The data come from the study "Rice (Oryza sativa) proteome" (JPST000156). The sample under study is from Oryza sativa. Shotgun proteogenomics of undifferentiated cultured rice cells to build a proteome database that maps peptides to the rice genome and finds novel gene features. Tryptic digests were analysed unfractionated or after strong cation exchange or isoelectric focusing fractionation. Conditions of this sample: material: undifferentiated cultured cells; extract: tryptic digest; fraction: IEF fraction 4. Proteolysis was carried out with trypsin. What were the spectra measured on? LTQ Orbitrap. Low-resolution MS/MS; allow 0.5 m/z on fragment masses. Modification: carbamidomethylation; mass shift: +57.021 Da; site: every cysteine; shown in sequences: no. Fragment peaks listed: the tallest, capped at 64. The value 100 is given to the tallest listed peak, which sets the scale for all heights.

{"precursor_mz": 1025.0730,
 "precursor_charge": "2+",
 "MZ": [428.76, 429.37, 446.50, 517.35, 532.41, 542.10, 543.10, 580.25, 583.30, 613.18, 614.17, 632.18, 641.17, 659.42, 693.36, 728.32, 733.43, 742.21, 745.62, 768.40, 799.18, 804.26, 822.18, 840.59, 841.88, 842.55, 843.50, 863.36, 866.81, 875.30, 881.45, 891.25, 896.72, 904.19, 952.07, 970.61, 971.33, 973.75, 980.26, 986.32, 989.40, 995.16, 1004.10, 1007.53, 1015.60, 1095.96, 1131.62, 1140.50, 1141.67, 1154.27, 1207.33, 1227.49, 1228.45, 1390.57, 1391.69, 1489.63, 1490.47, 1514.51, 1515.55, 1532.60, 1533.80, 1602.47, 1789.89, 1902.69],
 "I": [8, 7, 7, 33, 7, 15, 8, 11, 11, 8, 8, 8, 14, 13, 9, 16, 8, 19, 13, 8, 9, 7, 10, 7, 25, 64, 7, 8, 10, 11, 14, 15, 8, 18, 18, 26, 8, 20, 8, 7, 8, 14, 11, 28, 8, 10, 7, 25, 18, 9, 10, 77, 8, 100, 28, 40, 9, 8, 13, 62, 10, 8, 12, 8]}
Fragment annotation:
  517.35 y4+
  632.18 y5+ +D
  842.55 y7+ +PL
  970.61 y8+ +K
  1140.50 y10+ +IG
  1227.49 y11+ +S
  1390.57 y12+ +Y
  1489.63 y13+ +V
  875.30 y15++ +FI
  904.19 y16++ +G
  659.42 b6+
  822.18 b7+ +Y
  1532.60 b14+
  1789.89 b16+ +AW
  728.32 y6-NH3+
  542.10 b5-H2O+
  641.17 b6-H2O+
  804.26 b7-H2O+
  891.25 b8-H2O+
  532.41 a5+
  881.45 a8+
  614.17 y5-H2O+ or y11++
  745.62 y13++ or y6+
  843.50 y7+ isotope
  1141.67 y10+ isotope
  1228.45 y11+ isotope
  1391.69 y12+ isotope
  1490.47 y13+ isotope
Sequence: EIGFIVYSIGKPLDAWLK
Posterior probability: 99%
Modifications: none | Formula: C100H153N21O25 | Theoretical neutral mass: 2048.1346 Da | Error: -1.6 ppm | Order not shown by the fragments: E1-I2, F4-I5, I9-G10, P12-L13, A15-W16, L17-K18